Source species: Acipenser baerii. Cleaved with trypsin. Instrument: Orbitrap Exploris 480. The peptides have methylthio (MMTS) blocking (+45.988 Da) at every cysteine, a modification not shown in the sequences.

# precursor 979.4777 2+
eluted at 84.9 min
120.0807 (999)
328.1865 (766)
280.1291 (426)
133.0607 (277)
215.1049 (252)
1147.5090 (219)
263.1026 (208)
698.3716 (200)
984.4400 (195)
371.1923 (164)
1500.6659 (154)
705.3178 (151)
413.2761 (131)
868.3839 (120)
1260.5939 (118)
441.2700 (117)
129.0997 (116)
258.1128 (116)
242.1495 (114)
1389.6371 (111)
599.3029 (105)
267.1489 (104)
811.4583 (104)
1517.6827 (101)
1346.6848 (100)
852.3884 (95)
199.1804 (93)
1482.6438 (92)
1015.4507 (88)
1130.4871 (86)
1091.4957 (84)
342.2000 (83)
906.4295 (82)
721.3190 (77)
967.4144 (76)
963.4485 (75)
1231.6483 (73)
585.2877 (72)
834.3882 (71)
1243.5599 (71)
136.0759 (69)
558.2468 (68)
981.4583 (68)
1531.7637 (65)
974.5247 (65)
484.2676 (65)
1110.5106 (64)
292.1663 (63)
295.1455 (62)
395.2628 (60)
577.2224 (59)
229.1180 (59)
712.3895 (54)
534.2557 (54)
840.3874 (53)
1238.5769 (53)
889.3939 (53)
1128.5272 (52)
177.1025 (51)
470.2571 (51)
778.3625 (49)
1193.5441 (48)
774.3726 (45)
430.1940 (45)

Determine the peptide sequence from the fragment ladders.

Given a precursor m/z of 979.4777 and a charge of 2+, the neutral mass equals 1956.941 Da.

y ladder (C-terminus first), start = water + proton (19.018):
y1 133.0607: +114.0429 = N
y2 280.1291: +147.0684 = F
y(n) 984.4400: +704.3109 = a gap (residues unknown)
y(n) 1147.5090: +163.0690 = Y
y(n) 1260.5939: +113.0849 = L/I
y(n) 1389.6371: +129.0432 = E
y(n) 1517.6827: +128.0456 = Q
Gap from the last y ion to MH+: 440.27 = a gap (residues unknown)

b series, reading in from the N-terminus, initial value a proton (1.007):
b2 215.1049: +214.0976 = a mass that would fit D + V
b3 328.1865: +113.0816 = L/I
b4 441.2700: +113.0835 = L/I
b6 698.3716: +257.1016 = a mass that would fit A + W, or E + Q
b7 811.4583: +113.0867 = L/I
b8 974.5247: +163.0664 = Y
b10 1231.6483: +257.1236 = a mass that would fit A + W, or E + K
b11 1346.6848: +115.0365 = D
b13 1531.7637: +185.0789 = a mass that would fit A + N, or G + Q
Beyond the last b ion, up to the whole peptide (MH+, less water): 408.17 = a gap (residues unknown)

Across the two ladders, b 1531.7637 to the complement of y 280.1291: 147.06 = F

From these steps alone: <214.0976>LLQELY<257.1236>D<185.0789>FFN. Leu and Ile weigh the same, so both are written L.

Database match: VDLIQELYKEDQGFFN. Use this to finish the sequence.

- VD: calculated 214.095, observed 214.0976
- KE: calculated 257.138, observed 257.1236
- QG: calculated 185.080, observed 185.0789
Calculated mass 1956.947 Da; observed 1956.941 Da.

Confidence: 99%
Interpreted peaks: 120.0807: immonium F, 133.0607: y1, 136.0759: immonium Y, 215.1049: b2, 229.1180: internal-DL, 242.1495: internal-IQ, 263.1026: y2-NH3, 267.1489: internal-FF-CO, 280.1291: y2, 292.1663: internal-YK, 295.1455: internal-FF, 328.1865: b3, 342.2000: internal-DLI, 371.1923: internal-IQE, 413.2761: a4, 441.2700: b4, 470.2571: internal-DLIQ, 534.2557: internal-QELY, 698.3716: b6, 811.4583: b7, 967.4144: y8-NH3, 974.5247: b8, 984.4400: y8, 1130.4871: y9-NH3, 1147.5090: y9, 1231.6483: b10, 1243.5599: y10-NH3, 1260.5939: y10, 1346.6848: b11, 1389.6371: y11, 1500.6659: y12-NH3, 1517.6827: y12, 1531.7637: b13